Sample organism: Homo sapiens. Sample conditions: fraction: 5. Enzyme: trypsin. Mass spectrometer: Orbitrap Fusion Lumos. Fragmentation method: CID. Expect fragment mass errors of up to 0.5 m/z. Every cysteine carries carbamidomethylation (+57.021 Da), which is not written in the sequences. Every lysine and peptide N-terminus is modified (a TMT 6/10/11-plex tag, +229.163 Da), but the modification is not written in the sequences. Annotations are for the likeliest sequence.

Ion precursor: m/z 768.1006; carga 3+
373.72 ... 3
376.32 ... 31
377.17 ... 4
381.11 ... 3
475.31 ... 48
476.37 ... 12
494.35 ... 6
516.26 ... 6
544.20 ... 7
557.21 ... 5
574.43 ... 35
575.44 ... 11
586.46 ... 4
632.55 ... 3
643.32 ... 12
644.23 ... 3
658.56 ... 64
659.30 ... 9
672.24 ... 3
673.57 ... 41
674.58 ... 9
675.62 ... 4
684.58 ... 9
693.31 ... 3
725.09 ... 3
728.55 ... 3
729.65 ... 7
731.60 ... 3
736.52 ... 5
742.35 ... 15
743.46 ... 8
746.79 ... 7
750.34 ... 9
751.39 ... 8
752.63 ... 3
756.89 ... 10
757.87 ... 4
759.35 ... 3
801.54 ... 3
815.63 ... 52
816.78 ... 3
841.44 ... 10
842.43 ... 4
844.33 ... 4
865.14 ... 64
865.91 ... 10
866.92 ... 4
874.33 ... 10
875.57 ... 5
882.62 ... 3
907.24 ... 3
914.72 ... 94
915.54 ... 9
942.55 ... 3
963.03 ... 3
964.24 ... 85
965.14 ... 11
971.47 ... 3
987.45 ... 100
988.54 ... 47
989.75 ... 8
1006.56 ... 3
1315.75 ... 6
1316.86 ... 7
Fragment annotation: 376.32: y_1 +K; 475.31: y_2 +V; 574.43: y_3 +V; 673.57: y_4 +V; 1315.75: y_10; 658.56: y_10++; 586.46: b_3 +NEL; 874.33: b_5 +CQ; 987.45: b_6 +L; 684.58: b_10++; 815.63: b_12++ +YV; 865.14: b_13++ +V; 914.72: b_14++ +V; 964.24: b_15++ +V; 756.89: b_11-H2O++; 377.17: y_1 M+1; 476.37: y_2 M+1; 575.44: y_3 M+1; 674.58: y_4 M+1; 988.54: b_6 M+1
Peptide matches:
#1 NELCQLPPEGYVVVVK 99%
Molecular formula: C99[13C]8H174N22[15N]2O29S; Precursor error: -0.4 ppm; Explained intensity: 75%; From protein: Protein-tyrosine kinase 2-beta (PTK2B, Q14289); Protein's organism: Homo sapiens; Residues the ladder does not order: N1-L3, C4-Q5, P7-G10, Y11-V12